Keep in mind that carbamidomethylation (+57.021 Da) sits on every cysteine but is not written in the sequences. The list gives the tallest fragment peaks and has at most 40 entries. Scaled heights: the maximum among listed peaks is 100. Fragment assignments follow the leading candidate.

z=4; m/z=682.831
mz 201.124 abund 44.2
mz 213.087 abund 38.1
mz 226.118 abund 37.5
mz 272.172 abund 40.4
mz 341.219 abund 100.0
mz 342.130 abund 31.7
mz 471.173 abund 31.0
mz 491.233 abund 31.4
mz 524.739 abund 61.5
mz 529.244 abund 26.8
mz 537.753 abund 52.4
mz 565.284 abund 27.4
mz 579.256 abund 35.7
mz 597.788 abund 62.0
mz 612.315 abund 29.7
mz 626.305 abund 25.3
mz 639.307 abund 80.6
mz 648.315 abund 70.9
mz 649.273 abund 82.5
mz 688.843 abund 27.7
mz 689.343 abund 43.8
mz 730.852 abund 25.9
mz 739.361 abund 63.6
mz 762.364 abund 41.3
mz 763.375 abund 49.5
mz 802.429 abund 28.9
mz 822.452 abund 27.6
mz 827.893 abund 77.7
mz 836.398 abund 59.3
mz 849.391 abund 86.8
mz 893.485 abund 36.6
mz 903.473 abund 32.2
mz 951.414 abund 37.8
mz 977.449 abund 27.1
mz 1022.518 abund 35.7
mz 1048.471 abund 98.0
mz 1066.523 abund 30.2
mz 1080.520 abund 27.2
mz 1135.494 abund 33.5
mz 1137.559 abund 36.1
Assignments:
649.273 y5
762.364 y6 +L
849.391 y7 +S
977.449 y8 +Q
537.753 y9²⁺ +P
951.414 y18²⁺
612.315 b11²⁺
763.375 b15²⁺
827.893 b16²⁺ +E
529.244 y9-NH3²⁺
Top hit: RPSPLEFHTASSTGGEPQSLCDAQR (90%)
Modified residues: only the fixed ones
Formula: C113H178N36O41S
Calculated monoisotopic mass: 2727.2671 Da
Matched intensity: 28%
Bonds covered: 8 of 24

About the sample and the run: Digested with trypsin. How were the ions fragmented? By HCD.